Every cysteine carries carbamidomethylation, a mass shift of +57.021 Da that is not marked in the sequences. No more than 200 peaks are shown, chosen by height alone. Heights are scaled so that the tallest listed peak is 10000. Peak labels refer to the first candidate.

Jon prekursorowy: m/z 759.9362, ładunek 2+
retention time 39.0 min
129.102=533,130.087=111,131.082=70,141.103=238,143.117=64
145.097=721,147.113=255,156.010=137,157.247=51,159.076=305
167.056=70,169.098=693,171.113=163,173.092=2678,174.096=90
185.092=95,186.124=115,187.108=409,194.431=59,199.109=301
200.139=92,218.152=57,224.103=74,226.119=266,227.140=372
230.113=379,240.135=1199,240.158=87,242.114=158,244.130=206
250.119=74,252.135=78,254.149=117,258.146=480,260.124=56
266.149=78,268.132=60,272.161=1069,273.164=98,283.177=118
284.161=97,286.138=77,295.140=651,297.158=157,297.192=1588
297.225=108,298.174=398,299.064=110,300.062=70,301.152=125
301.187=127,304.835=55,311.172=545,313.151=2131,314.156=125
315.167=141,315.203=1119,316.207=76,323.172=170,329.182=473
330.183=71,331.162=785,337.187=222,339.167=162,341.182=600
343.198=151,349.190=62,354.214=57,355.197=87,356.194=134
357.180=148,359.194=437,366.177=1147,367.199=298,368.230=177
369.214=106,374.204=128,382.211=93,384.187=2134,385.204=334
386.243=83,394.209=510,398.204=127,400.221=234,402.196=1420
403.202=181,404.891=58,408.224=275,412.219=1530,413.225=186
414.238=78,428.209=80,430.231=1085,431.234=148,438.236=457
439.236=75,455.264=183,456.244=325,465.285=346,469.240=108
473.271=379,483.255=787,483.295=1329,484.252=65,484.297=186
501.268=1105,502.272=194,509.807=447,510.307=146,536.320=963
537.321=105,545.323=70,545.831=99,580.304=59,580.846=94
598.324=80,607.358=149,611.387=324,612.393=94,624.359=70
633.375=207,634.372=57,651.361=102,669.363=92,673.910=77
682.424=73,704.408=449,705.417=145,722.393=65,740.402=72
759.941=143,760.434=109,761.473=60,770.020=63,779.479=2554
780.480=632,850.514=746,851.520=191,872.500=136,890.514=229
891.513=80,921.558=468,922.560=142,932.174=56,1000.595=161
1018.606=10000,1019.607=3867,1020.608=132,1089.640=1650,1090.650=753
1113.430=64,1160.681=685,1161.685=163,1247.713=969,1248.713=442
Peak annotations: 147.113 (y1), 218.152 (y2), 315.203 (y3), 386.243 (y4), 483.295 (y5), 611.387 (y6), 682.424 (y7), 779.479 (y8), 850.514 (y9), 921.558 (y10), 1018.606 (y11), 509.807 (y11(2+)), 1089.640 (y12), 545.323 (y12(2+)), 1160.681 (y13), 580.846 (y13(2+)), 1247.713 (y14), 624.359 (y14(2+)), 173.092 (b2), 272.161 (b3), 359.194 (b4), 430.231 (b5), 501.268 (b6), 598.324 (b7), 669.363 (b8), 740.402 (b9), 651.361 (b15(2+)), 129.102 (y1-H2O), 130.087 (y1-NH3), 200.139 (y2-H2O), 297.192 (y3-H2O), 298.174 (y3-NH3), 368.230 (y4-H2O), 369.214 (y4-NH3), 254.149 (b3-H2O), 341.182 (b4-H2O), 412.219 (b5-H2O), 483.255 (b6-H2O), 580.304 (b7-H2O), 145.097 (a2), 473.271 (a6), 759.941 (p(2+)), 131.082 (SA-CO internal), 141.103 (AP-CO internal), 143.117 (AV-CO internal), 159.076 (SA internal), 169.098 (AP internal), 171.113 (AV internal), 187.108 (VS internal), 230.113 (SAA internal), 240.135 (AAP internal), 258.146 (AVS internal), 266.149 (PAP internal), 311.172 (AAPA internal), 329.182 (AVSA internal), 337.187 (PAAP internal), 408.224 (PAAPA internal), 465.285 (PAKPA internal), 536.320 (PAAPAK internal), 174.096 (b2 iso1), 273.164 (b3 iso1), 316.207 (y3 iso1), 330.183 (AVSA internal iso1), 413.225 (b5-H2O iso1), 431.234 (b5 iso1), 484.297 (y5 iso1), 502.272 (b6 iso1), 510.307 (y11(2+) iso1), 537.321 (PAAPAK internal iso1), 612.393 (y6 iso1), 780.480 (y8 iso1), 851.520 (y9 iso1), 922.560 (y10 iso1), 1019.607 (y11 iso1), 1020.608 (y11 iso2), 1090.650 (y12 iso1), 1161.685 (y13 iso1), 1248.713 (y14 iso1)
Proposed sequence: TAVSAAPAAPAKPAPAK
Conf.: 99%
Not ruled out: none close
Chemical formula: C68H115N19O20
Share of listed intensity explained: 73%
Bonds covered: 15 of 16
From protein: Dihydrolipoamide acetyltransferase component of pyruvate dehydrogenase complex (LtaPh_3627200, A0A640KUM4)
Position in protein: 204-220
Measured neutral mass: 1517.858 Da

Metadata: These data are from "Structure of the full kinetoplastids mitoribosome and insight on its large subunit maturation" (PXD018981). Species in the dataset: Leishmania tarentolae and Trypanosoma cruzi cruzi. Proteins were digested with trypsin. Measurements were performed with Q Exactive as the instrument.